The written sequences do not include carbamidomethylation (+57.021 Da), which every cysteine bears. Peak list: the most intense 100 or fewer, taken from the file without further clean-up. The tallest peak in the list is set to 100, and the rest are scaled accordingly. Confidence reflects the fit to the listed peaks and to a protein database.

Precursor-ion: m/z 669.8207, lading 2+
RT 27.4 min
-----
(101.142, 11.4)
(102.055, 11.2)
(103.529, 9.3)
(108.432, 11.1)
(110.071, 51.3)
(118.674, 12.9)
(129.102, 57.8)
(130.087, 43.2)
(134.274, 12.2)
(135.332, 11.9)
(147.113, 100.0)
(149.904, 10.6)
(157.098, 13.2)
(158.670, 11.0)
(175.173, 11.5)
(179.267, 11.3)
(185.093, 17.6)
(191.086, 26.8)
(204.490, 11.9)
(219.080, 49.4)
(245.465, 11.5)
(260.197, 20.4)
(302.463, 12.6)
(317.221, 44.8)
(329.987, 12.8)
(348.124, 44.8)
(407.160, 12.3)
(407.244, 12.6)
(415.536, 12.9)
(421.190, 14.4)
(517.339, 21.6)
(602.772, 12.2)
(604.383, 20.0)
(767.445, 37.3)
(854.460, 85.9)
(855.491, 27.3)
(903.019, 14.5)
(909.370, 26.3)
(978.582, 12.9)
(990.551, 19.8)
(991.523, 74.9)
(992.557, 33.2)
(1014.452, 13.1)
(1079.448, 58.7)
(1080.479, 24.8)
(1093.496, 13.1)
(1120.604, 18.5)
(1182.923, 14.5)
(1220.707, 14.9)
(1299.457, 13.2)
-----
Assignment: M[Oxidation]AEHSYSSLGLK
Estimated confidence: 0.99
Chemical formula: C57H91N15O20S
Precursor mass error: -1.3 ppm
Intensity explained: 58%
Bond coverage: 8 of 11
Measured neutral mass: 1337.627 Da
Ions assigned:
| m/z | ion |
|---|---|
| 102.055 | immonium E |
| 110.071 | immonium H |
| 129.102 | y1-H2O |
| 130.087 | y1-NH3 |
| 147.113 | y1 |
| 191.086 | a2 |
| 219.080 | b2 |
| 260.197 | y2 |
| 317.221 | y3 |
| 348.124 | b3 |
| 517.339 | y5 |
| 767.445 | y7 |
| 854.460 | y8 |
| 991.523 | y9 |
| 1079.448 | b10 |

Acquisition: Sample: Homo sapiens. Digestion protease: trypsin. Precursor fragmentation: HCD.